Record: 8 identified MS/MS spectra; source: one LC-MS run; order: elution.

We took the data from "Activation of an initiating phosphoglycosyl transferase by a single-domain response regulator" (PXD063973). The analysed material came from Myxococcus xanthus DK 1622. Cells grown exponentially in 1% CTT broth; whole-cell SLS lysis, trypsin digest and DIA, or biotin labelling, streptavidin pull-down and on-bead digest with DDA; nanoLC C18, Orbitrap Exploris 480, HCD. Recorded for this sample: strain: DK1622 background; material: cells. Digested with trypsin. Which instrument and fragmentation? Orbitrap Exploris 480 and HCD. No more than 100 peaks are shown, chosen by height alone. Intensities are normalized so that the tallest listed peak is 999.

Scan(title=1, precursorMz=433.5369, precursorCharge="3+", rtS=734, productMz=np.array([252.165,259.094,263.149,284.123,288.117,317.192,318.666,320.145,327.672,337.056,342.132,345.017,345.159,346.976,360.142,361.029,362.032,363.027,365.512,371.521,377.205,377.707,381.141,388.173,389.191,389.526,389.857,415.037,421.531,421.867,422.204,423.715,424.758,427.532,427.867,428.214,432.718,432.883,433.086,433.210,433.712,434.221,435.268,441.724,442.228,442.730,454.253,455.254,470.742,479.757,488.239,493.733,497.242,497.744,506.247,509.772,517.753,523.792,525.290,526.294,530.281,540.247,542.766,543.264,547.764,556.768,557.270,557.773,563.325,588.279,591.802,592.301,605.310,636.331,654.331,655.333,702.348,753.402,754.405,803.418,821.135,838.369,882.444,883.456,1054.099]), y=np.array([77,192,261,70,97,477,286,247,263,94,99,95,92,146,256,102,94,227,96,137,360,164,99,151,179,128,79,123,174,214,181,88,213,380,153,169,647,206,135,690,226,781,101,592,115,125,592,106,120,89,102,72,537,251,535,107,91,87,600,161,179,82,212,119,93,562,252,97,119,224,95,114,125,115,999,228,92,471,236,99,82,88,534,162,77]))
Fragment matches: 317.19 y3, 454.25 y4, 525.29 y5, 263.15 y5++, 654.33 y6, 327.67 y6++, 753.40 y7, 377.21 y7++, 882.44 y8, 441.72 y8++, 506.25 y9++, 556.77 y10++, 288.12 b3, 636.33 y6-H2O, 318.67 y6-H2O++, 497.24 y9-H2O++, 547.76 y10-H2O++, 427.53 precursor-H2O+++, 259.09 internal-EE, 342.13 internal-TEE-H2O, 360.14 internal-TEE, 377.71 y7++ isotope, 427.87 precursor-H2O+++ isotope, 442.23 y8++ isotope, 442.73 y8++ 2nd isotope, 455.25 y4 isotope, 497.74 y9-H2O++ isotope, 526.29 y5 isotope, 557.27 y10++ isotope, 557.77 y10++ 2nd isotope, 655.33 y6 isotope, 754.41 y7 isotope
Leading candidate: DATEEVEAHAAR
How sure: high
Protein match: Transglycosylase SLT domain protein (MXAN_4034, Q1D560); Organism: Myxococcus xanthus

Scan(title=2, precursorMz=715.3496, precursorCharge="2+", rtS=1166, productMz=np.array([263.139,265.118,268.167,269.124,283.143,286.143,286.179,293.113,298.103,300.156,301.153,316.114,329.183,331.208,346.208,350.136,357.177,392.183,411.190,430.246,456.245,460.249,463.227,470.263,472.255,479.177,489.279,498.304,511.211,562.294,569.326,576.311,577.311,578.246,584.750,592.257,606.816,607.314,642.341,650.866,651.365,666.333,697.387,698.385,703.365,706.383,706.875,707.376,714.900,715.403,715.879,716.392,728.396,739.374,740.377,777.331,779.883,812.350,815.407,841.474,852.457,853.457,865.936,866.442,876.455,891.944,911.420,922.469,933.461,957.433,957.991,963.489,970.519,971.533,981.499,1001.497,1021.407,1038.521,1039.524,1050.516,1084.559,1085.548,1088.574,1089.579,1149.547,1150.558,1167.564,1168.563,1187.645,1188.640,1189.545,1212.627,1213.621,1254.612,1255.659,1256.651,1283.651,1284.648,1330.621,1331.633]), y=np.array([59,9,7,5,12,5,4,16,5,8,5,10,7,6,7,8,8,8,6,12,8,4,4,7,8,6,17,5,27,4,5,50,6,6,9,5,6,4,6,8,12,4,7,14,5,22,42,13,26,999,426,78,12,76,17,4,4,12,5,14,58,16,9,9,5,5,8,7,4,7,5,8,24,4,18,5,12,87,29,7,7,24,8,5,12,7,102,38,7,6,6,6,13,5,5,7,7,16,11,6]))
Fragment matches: 331.21 y3, 489.28 y5, 576.31 y6, 739.37 y7, 852.46 y8, 981.50 y9, 1038.52 y10, 1167.56 y11, 1330.62 y12, 263.14 b2, 392.18 b3, 578.25 b5, 472.26 y5-NH3, 963.49 y9-H2O, 1149.55 y11-H2O, 265.12 internal-YE-CO, 293.11 internal-YE, 298.10 internal-EGE-H2O, 300.16 internal-GEL, 316.11 internal-EGE, 350.14 internal-YEG, 479.18 internal-YEGE, 577.31 y6 isotope, 740.38 y7 isotope, 853.46 y8 isotope, 1039.52 y10 isotope, 1150.56 y11-H2O isotope, 1168.56 y11 isotope, 1331.63 y12 isotope
Leading candidate: VYEGELYSGTGVR
How sure: high
Protein match: Outer membrane protein assembly factor BamA (MXAN_4728, Q1D383); Organism: Myxococcus xanthus
Probably co-isolated: ERLVTELENQAK (2+, m/z 715.39): 346.21 y3, 460.25 y4, 498.30 b4, 728.40 b6, 841.47 b7, 970.52 b8, 1084.56 b9, 1212.63 b10

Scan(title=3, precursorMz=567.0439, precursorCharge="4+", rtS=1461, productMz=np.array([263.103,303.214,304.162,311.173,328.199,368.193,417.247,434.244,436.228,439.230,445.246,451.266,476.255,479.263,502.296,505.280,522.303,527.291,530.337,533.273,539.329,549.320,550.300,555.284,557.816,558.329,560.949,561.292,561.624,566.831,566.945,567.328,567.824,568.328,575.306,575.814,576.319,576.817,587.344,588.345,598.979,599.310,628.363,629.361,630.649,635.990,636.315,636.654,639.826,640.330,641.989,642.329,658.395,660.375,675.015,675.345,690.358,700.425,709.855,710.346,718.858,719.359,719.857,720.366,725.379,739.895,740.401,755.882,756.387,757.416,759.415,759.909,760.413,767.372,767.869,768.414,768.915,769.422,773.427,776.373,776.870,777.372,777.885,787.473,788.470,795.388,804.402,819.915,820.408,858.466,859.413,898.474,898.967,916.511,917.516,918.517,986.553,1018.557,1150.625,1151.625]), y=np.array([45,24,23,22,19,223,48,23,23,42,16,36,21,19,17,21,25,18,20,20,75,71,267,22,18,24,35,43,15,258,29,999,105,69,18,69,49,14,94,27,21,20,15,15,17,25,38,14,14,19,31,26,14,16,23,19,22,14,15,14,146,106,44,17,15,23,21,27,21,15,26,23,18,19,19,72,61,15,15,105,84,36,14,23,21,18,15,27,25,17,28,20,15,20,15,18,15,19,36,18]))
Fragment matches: 304.16 y2, 417.25 y3, 530.34 y4, 658.40 y5, 773.43 y6, 755.88 y12++, 819.92 y13++, 598.98 y15+++, 641.99 y16+++, 675.02 y17+++, 804.40 b14++, 795.39 b14-H2O++, 859.41 b15-H2O++, 599.31 y15+++ isotope, 675.35 y17+++ isotope, 756.39 y12++ isotope
Leading candidate: ELVEGVQSHRDEIDQLIER
How sure: fairly high
Protein match: Transcription antitermination protein NusB (nusB, Q1D350); Organism: Myxococcus xanthus

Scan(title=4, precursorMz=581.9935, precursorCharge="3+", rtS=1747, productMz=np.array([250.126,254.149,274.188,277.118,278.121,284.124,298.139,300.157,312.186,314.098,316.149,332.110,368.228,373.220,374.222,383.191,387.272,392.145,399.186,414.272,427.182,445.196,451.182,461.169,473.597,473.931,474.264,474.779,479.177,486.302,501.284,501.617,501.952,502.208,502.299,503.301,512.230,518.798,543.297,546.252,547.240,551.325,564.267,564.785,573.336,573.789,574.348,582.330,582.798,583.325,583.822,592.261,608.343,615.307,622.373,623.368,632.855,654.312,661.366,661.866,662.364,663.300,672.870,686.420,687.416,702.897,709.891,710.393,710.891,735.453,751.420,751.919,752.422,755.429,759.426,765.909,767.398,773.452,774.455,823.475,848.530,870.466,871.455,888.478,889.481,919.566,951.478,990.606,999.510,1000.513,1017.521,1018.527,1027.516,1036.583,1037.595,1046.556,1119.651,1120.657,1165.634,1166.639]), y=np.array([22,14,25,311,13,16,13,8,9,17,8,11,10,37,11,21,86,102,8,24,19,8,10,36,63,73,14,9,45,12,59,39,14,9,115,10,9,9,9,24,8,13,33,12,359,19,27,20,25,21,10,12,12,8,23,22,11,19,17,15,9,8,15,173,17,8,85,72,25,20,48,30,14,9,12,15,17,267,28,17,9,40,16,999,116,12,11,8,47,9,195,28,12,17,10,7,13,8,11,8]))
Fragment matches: 414.27 y4, 551.33 y5, 622.37 y6, 735.45 y7, 368.23 y7++, 848.53 y8, 919.57 y9, 990.61 y10, 1119.65 y11, 702.90 y14++, 751.42 y15++, 501.28 y15+++, 312.19 a3, 501.62 y15+++ isotope, 501.95 y15+++ 2nd isotope, 751.92 y15++ isotope, 752.42 y15++ 2nd isotope, 1120.66 y11 isotope
Leading candidate: IEPGEVEAALLAHPAVK
How sure: fairly high
Protein match: Phenolphthiocerol/phthiocerol polyketide synthase subunit E (MXAN_4001, Q1D592); Organism: Myxococcus xanthus
Probably co-isolated: FEDSLADLVR (2+, m/z 582.80): 274.19 y2, 277.12 b2, 387.27 y3, 392.15 b3, 479.18 b4, 502.30 y4, 573.34 y5, 592.26 b5, 663.30 b6, 686.42 y6, 773.45 y7, 888.48 y8, 1017.52 y9

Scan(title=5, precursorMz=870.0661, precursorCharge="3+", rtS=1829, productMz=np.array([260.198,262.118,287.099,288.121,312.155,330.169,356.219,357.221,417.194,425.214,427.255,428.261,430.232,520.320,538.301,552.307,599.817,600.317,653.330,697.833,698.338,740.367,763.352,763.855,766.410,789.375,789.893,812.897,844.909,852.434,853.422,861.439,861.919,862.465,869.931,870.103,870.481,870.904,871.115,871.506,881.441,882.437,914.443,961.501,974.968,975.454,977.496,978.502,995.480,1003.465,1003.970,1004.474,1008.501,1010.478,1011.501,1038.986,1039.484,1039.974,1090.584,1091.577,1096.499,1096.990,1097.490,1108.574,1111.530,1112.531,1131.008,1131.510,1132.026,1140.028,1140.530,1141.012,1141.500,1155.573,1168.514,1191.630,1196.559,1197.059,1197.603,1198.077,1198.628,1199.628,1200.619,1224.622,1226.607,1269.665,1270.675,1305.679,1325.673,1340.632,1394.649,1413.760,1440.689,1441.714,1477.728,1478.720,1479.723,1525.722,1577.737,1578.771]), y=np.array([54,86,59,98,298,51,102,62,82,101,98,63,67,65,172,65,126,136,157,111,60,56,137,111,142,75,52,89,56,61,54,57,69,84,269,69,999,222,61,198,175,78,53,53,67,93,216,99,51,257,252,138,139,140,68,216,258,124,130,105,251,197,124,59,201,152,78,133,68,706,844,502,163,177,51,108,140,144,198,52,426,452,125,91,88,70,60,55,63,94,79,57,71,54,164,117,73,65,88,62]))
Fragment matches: 425.21 y3, 538.30 y4, 653.33 y5, 766.41 y6, 881.44 y7, 1010.48 y8, 1111.53 y9, 1224.62 y10, 1325.67 y11, 1440.69 y12, 1577.74 y13, 789.38 y13++, 853.42 y14++, 974.97 y16++, 1003.47 y17++, 1038.99 y18++, 1096.50 y19++, 1140.03 y20++, 1196.56 y21++, 330.17 b3, 417.19 b4, 1168.51 b11, 844.91 y14-NH3++, 1131.01 y20-H2O++, 1131.51 y20-NH3++, 312.16 b3-H2O, 882.44 y7 isotope, 1003.97 y17++ isotope, 1004.47 y17++ 2nd isotope, 1039.48 y18++ isotope, 1112.53 y9 isotope, 1140.53 y20++ isotope, 1197.06 y21++ isotope
Leading candidate: DTISDAGGWQHDTLTEDLDLSYR
How sure: high
Protein match: Glycosyl transferase, group 2 (MXAN_5740, Q1D0E6); Organism: Myxococcus xanthus
Probably co-isolated: SEALNAFGNDAVYIEK (2+, m/z 870.92): 288.12 b3, 552.31 y4, 1008.50 y9, 1155.57 y10, 1226.61 y11

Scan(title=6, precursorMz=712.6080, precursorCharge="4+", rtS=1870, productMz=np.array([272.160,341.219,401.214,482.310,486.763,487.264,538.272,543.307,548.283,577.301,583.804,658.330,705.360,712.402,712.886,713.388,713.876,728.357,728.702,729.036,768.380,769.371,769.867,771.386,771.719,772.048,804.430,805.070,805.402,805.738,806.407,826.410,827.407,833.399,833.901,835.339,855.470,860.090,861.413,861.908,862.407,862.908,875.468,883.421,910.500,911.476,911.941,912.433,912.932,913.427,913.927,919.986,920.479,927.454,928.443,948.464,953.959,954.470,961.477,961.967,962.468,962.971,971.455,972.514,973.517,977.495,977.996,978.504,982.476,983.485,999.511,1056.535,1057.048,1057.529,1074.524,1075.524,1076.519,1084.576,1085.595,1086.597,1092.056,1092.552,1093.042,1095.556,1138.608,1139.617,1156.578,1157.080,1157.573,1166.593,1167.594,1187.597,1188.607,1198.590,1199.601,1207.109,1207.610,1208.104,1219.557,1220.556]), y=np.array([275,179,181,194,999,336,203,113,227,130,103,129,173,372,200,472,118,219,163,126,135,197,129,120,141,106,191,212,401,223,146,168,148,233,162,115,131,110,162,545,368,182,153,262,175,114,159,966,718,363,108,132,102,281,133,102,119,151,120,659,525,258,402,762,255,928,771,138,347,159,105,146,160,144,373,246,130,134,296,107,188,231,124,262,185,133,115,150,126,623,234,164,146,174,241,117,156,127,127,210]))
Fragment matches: 401.21 y3, 538.27 y4, 768.38 y6, 883.42 y7, 982.48 y8, 1095.56 y9, 548.28 y9++, 1056.54 y18++, 1092.06 y19++, 1156.58 y20++, 771.39 y20+++, 1207.11 y21++, 805.07 y21+++, 272.16 b3, 826.41 b15++, 1198.59 y21-NH3++, 771.72 y20+++ isotope, 772.05 y20+++ 2nd isotope, 805.40 y21+++ isotope, 805.74 y21+++ 2nd isotope, 983.49 y8 isotope, 1092.55 y19++ isotope, 1157.08 y20++ isotope, 1157.57 y20++ 2nd isotope, 1207.61 y21++ isotope, 1208.10 y21++ 2nd isotope
Leading candidate: SIAYTEADTTEVEKLTIVDVMHPER
How sure: high
Protein match: Peptidase, S9B (Dipeptidyl peptidase IV) subfamily (MXAN_6038, Q1CZK0); Organism: Myxococcus xanthus
Probably co-isolated: AIDEVRPAWGAPAVQAMLDK (3+, m/z 713.37): 577.30 y5, 705.36 y6, 804.43 y7, 875.47 y8, 972.51 y9, 1166.59 b11

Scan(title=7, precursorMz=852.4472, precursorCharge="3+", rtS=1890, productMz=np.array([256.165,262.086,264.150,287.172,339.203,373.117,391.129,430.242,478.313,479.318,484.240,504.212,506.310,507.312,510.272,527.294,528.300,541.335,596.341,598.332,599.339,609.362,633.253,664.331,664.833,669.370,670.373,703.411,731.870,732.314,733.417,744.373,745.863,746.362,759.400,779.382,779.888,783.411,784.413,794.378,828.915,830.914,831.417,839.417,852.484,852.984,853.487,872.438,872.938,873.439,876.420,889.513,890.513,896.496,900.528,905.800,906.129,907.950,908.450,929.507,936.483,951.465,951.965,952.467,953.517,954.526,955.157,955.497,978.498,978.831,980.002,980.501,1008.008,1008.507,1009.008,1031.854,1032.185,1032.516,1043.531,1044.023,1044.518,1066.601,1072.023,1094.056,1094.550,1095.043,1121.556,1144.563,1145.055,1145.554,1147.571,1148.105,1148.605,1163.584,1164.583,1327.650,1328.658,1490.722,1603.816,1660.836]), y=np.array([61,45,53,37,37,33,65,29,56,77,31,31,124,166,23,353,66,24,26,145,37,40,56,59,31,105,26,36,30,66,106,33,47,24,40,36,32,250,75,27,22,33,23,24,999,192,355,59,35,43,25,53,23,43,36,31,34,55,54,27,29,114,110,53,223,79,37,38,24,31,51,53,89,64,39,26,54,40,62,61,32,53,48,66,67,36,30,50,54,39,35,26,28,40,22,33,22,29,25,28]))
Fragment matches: 779.38 y14++, 828.92 y15++, 872.44 y16++, 907.95 y17++, 951.47 y18++, 1008.01 y19++, 1043.53 y20++, 1094.06 y21++, 256.17 b3, 541.34 b6, 779.89 y14++ isotope, 872.94 y16++ isotope, 873.44 y16++ 2nd isotope, 908.45 y17++ isotope, 951.97 y18++ isotope, 952.47 y18++ 2nd isotope, 1008.51 y19++ isotope, 1009.01 y19++ 2nd isotope, 1094.55 y21++ isotope, 1095.04 y21++ 2nd isotope
Leading candidate: ALALTALSASVAPEEADEARELATR
How sure: fairly high
Protein match: Asparagine synthetase domain-containing protein (MXAN_4063, Q1D532); Organism: Myxococcus xanthus

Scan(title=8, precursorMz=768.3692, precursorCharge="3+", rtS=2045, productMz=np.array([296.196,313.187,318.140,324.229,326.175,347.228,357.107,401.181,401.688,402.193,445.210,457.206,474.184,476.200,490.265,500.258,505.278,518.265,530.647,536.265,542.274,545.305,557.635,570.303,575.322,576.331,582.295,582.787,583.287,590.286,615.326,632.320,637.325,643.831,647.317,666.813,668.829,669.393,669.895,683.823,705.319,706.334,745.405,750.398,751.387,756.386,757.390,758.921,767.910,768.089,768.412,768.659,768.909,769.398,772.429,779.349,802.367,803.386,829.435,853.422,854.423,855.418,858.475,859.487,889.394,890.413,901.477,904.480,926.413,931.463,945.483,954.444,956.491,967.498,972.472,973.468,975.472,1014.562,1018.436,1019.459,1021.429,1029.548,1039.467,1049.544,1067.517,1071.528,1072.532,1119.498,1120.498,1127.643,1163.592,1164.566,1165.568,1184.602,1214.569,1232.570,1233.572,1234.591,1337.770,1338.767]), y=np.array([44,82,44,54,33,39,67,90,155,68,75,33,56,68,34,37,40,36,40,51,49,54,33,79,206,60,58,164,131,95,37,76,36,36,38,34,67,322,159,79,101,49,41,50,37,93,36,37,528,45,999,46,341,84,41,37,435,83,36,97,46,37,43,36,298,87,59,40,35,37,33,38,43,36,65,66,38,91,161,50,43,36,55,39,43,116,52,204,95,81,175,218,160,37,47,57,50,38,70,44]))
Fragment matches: 590.29 y5, 705.32 y6, 802.37 y7, 401.69 y7++, 889.39 y8, 445.21 y8++, 1018.44 y9, 1119.50 y10, 1232.57 y11, 313.19 b3, 570.30 b5, 756.39 b6, 972.47 b8, 1071.53 b9, 1184.60 b10, 1214.57 y11-H2O, 954.44 b8-H2O, 402.19 y7++ isotope, 757.39 b6 isotope, 973.47 b8 isotope, 1072.53 b9 isotope, 1120.50 y10 isotope, 1233.57 y11 isotope
Leading candidate: LAQWAWSEVLTESPDSEQAR
How sure: high
Protein match: Tetratricopeptide repeat protein (MXAN_1423, Q1DCE3); Organism: Myxococcus xanthus